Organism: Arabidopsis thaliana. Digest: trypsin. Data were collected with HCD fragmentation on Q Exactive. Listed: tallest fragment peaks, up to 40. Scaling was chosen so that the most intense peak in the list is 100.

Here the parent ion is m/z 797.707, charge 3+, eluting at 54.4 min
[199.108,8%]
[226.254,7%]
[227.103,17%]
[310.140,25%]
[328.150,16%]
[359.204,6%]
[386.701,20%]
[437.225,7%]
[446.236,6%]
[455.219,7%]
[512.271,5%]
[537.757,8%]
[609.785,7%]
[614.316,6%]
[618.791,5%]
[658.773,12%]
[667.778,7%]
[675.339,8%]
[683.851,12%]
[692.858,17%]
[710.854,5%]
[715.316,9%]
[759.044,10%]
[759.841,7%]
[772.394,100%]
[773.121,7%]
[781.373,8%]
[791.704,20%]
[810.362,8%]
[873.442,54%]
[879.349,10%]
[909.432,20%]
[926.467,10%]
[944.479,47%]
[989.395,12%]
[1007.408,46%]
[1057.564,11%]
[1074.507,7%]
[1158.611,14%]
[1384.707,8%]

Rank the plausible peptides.
S(ph)PEKEEVQPETLATPTQSPSR
Certainty: very strong, 99%

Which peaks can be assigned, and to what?
359.204 is y3 | 446.236 is y4 | 675.339 is y6 | 772.394 is y7 | 386.701 is y7^2 | 873.442 is y8 | 437.225 is y8^2 | 944.479 is y9 | 1057.564 is y10 | 1158.611 is y11 | 1384.707 is y13 | 692.858 is y13^2 | 879.349 is b7 | 1007.408 is b8 | 667.778 is b11^2 | 759.841 is b13^2 | 810.362 is b14^2 | 926.467 is y9-18 | 683.851 is y13-18^2 | 781.373 is b7-98 | 989.395 is b8-18 | 455.219 is b8-98^2 | 618.791 is b11-98^2 | 658.773 is b11-18^2 | 715.316 is b12-18^2 | 710.854 is b13-98^2 | 791.704 is p-18^3 | 199.108 is int TP | 227.103 is int PE | 310.140 is int PET-18 | 328.150 is int PET | 512.271 is int PETLA

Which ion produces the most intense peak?
The peak at m/z 772.394 belongs to y7, i.e. the last 7 residues (PTQSPSR), charge 1+.

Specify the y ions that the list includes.
y3, y4, y6, y7, y8, y9, y10, y11 and y13.

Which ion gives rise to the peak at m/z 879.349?
m/z 879.349 represents b7, namely the first 7 residues (SPEKEEV), charge 1+.

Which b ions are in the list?
b7, b8, b11, b13 and b14.